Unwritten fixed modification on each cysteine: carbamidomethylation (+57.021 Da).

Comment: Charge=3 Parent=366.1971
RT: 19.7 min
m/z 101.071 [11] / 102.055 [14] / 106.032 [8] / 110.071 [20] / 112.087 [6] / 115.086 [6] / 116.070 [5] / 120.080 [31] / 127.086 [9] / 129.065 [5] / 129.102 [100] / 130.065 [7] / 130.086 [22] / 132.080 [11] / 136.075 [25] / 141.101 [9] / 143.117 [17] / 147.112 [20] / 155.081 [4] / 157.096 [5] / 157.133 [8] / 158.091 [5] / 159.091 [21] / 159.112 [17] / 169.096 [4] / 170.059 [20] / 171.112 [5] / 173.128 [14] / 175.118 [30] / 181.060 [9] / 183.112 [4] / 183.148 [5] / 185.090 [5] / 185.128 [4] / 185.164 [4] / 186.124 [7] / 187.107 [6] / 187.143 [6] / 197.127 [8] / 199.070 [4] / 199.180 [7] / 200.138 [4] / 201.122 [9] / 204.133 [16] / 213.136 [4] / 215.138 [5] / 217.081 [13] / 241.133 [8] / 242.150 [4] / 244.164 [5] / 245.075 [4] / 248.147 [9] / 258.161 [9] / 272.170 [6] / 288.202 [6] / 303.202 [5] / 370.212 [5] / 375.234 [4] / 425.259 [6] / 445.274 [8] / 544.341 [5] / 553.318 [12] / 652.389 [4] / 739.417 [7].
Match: DEISVQHIR (secure, 99%)
Mods: none; Elemental formula: C46H77N15O16; Error: +2.0 ppm; Backbone bonds with an ion: 7 of 8; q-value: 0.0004; Protein: Tetratricopeptide repeat protein 19, mitochondrial (TTC19, Q6DKK2); Protein positions: 353-361; Species: Homo sapiens; Measured neutral mass: 1095.569 Da; Order not fixed by the main ion series: D1-E2
Matched peaks: 101.071 immonium Q, 102.055 immonium E, 110.071 immonium H, 112.087 immonium R-NH3, 158.091 y1-NH3, 175.118 y1, 213.136 y3^2, 217.081 a2, 245.075 b2, 288.202 y2, 370.212 y6^2, 425.259 y3, 553.318 y4, 652.389 y5, 739.417 y6

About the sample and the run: organism=Homo sapiens. The sample: strain: HEK-293T; material: cell lysate; treatment: anti-Flag pull-down of Flag-S100A6; genotype: overexpression of Flag-S100A6; extract: anti-Flag immunoprecipitate, SDS-PAGE gel band. Digest: trypsin. The peptide ions were fragmented by HCD; the mass spectrometer was Q Exactive.